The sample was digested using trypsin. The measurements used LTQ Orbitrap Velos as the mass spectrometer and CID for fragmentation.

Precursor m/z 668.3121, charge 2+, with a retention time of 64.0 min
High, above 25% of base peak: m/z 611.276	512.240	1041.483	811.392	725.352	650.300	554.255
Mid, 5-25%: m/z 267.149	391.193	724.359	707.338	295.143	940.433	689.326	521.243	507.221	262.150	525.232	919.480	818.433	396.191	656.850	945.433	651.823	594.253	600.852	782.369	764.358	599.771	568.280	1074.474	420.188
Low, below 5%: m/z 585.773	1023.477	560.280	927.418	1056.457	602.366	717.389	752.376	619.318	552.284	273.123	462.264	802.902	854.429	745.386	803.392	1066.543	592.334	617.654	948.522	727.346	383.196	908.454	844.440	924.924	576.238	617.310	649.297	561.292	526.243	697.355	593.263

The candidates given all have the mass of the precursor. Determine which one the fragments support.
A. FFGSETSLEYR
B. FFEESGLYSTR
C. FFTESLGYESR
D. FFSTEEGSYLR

FFTESLGYESR, candidate C. Series b and y, matched ions: 3 for A, 3 for B, 16 for C and 4 for D.

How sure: confident
Labelled peaks: [(262.150, "y2"), (267.149, "a2"), (295.143, "b2"), (391.193, "y3"), (396.191, "b3"), (507.221, "b4-H2O"), (512.240, "y9-H2O^2"), (521.243, "y9^2"), (525.232, "b4"), (554.255, "y4"), (585.773, "y10-H2O^2"), (593.263, "y5-H2O"), (594.253, "b5-H2O"), (611.276, "y5"), (697.355, "a6"), (707.338, "b6-H2O"), (724.359, "y6"), (725.352, "b6"), (764.358, "b7-H2O"), (782.369, "b7"), (811.392, "y7"), (927.418, "b8-H2O"), (940.433, "y8"), (945.433, "b8"), (1023.477, "y9-H2O"), (1041.483, "y9"), (1056.457, "b9-H2O"), (1074.474, "b9")]